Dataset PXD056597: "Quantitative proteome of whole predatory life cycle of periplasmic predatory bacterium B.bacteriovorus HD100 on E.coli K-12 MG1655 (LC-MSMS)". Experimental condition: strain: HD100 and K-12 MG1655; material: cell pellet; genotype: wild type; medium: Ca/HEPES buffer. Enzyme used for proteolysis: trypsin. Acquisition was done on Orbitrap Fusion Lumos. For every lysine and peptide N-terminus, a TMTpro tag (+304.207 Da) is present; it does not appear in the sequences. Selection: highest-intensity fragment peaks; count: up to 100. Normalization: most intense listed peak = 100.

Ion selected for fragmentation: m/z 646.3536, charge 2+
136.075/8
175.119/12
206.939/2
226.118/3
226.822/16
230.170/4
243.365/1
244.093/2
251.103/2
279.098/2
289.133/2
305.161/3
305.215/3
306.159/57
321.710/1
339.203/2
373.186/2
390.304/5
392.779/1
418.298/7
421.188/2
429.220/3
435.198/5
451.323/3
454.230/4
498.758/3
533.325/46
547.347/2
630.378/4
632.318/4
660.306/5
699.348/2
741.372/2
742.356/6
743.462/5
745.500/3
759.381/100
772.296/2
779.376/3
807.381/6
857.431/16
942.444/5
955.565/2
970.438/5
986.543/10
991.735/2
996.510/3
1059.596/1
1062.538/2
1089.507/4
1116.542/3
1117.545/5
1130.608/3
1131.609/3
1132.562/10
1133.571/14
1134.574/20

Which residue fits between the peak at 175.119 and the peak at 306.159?
Subtraction gives 131.040, which matches the residue mass of methionine (M) (131.040).

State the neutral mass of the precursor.
1290.693 Da; that is (m/z − 1.00728) times 2.

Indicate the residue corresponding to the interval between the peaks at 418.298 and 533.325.
Gap of 115.027 observed, consistent with residue mass 115.027 for aspartate (D).

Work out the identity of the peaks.
- 175.119: y_1 +R
- 306.159: y_2 +M
- 421.188: y_3 +D
- 759.381: y_6 +PLQ
- 418.298: b_1 +I
- 533.325: b_2 +D
- 630.378: b_3 +P
- 743.462: b_4 +L
- 986.543: b_6 +QD
- 289.133: y_2-17
- 741.372: y_6-18
- 742.356: y_6-17
- 390.304: a_1
- 244.093: internal QD
- 339.203: internal PLQ
- 454.230: internal DPLQ
- 305.215: tag ion

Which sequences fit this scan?
IDPLQDMR, probability 99%

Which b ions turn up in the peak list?
b1, b2, b3, b4 and b6.

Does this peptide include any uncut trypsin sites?
No missed sites.

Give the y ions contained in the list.
y1, y2, y3 and y6.